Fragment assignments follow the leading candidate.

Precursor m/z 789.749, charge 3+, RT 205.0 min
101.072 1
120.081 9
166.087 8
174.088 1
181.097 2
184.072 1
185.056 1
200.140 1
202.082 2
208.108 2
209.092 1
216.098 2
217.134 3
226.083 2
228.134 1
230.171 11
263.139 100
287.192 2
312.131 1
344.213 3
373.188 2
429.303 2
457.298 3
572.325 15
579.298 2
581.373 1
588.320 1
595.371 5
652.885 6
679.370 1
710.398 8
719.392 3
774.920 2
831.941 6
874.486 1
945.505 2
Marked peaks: 166.087 [y1 +F] | 263.139 [y2 +P] | 287.192 [b1 +[+229.1629]-G] | 344.213 [b2 +G] | 457.298 [b3 +L] | 572.325 [b4 +D] | 719.392 [b5 +F] | 595.371 [b7^2 +LK[+229.1629]] | 652.885 [b8^2 +D] | 710.398 [b9^2 +D] | 774.920 [b10^2 +E] | 831.941 [b11^2 +N] | 945.505 [b13^2 +IN] | 373.188 [y3-H2O] | 429.303 [a3] | 174.088 [int. NS-CO] | 184.072 [int. NS-H2O] | 200.140 [int. NI-CO] | 202.082 [int. NS] | 216.098 [int. SQ] | 228.134 [int. NI] | 588.320 [int. K[+229.1629]DD] | 101.072 [imm Q] | 120.081 [imm F] | 230.171 [intact tag]
ID: [+229.1629]-GGLDFLK[+229.1629]DDENINSQPF
Confidence: confident, 99%
Mods: a TMT 6/10/11-plex tag on the N-terminus and a TMT 6/10/11-plex tag on K7
Formula: C100[13C]8H165N23[15N]2O34
Calculated monoisotopic mass: 2366.2160 Da
Share of listed intensity explained: 92%
From protein: Ribulose bisphosphate carboxylase large chain (rbcL, Q4G3F4)
Neutral mass: 2366.225 Da
Order not shown by the fragments: L6-K7, I12-N13, S14-Q15

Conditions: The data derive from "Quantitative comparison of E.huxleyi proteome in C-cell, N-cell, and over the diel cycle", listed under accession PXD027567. The sample was prepared from Emiliania huxleyi. The protease used was trypsin. The instrument in this experiment was Q Exactive HF; ions were fragmented by HCD.